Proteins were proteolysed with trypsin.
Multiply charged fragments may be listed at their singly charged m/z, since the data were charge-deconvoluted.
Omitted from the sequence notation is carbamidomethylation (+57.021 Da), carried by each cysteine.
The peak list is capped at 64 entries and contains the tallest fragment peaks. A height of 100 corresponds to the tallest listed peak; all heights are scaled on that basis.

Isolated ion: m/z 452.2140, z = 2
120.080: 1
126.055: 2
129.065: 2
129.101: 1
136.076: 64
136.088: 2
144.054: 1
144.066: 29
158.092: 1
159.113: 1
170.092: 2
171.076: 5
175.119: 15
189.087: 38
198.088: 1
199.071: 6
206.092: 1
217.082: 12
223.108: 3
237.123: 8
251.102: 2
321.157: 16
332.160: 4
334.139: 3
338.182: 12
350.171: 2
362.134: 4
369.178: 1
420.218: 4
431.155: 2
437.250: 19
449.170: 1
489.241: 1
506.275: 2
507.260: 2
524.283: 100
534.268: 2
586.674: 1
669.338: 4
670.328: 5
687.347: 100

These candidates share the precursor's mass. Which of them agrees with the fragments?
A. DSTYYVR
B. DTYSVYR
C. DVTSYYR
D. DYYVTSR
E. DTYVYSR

Answer: B (DTYSVYR). Counting the matched b and y ions gives 2 for A, 6 for B, 2 for C, 1 for D and 4 for E.

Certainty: 0.99
Explained peaks:
136.076	imm Y
158.092	y1-NH3
175.119	y1
189.087	a2
199.071	b2-H2O
217.082	b2
223.108	int(YS-CO)
251.102	int(YS)
321.157	y2-NH3
332.160	int(YSV-H2O)
338.182	y2
350.171	int(YSV)
362.134	b3-H2O
437.250	y3
449.170	b4-H2O
506.275	y4-H2O
507.260	y4-NH3
524.283	y4
669.338	y5-H2O
687.347	y5